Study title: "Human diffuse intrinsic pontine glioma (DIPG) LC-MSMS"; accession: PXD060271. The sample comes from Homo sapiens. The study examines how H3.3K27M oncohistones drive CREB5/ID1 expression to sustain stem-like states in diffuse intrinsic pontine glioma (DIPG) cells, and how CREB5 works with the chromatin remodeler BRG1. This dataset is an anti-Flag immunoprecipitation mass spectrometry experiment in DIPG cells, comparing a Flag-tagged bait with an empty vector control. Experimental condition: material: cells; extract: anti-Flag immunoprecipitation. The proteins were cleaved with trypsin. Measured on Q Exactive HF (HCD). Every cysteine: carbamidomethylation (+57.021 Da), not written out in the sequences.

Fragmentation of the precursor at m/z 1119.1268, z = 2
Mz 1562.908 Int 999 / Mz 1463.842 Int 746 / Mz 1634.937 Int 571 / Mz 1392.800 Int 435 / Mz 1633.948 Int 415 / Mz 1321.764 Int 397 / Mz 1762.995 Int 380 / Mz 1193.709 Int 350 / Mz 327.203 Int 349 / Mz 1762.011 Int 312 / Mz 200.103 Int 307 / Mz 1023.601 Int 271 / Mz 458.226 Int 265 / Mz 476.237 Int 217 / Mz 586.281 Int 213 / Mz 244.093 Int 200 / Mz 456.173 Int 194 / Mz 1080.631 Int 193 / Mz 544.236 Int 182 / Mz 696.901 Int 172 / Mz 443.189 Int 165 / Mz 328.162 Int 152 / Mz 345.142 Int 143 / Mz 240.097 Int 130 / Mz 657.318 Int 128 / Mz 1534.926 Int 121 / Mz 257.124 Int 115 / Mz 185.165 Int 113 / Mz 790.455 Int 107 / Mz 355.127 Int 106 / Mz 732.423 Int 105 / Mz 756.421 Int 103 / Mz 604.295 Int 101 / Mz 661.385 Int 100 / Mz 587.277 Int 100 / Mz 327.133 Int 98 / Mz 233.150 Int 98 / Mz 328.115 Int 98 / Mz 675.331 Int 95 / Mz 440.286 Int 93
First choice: LVNLYGLLHGLQAAVAQQDTL
Probability correct: 0.99
PTMs: none; Error: +7.8 ppm; Explained intensity: 84%; Cleavages seen: 12 of 20; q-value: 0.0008; Observed mass: 2236.239 Da; Residues the ladder does not order: L1-N3, Y5-H9, Q18-D19, T20-L21
Ions assigned: 185.165: a2, 200.103: int. QA, 233.150: y2, 244.093: int. QD, 257.124: int. QQ, 327.133: int. QDT-H2O, 327.203: b3, 328.162: int. AQQ, 345.142: int. QDT, 440.286: b4, 443.189: int. AQQD, 458.226: y4-H2O, 476.237: y4, 586.281: y5-H2O, 604.295: y5, 657.318: y6-H2O, 661.385: b12^2, 675.331: y6, 696.901: b13^2, 732.423: b14^2, 1023.601: b9, 1080.631: b10, 1193.709: b11, 1321.764: b12, 1392.800: b13, 1463.842: b14, 1562.908: b15, 1633.948: b16, 1634.937: b16 iso1, 1762.011: b17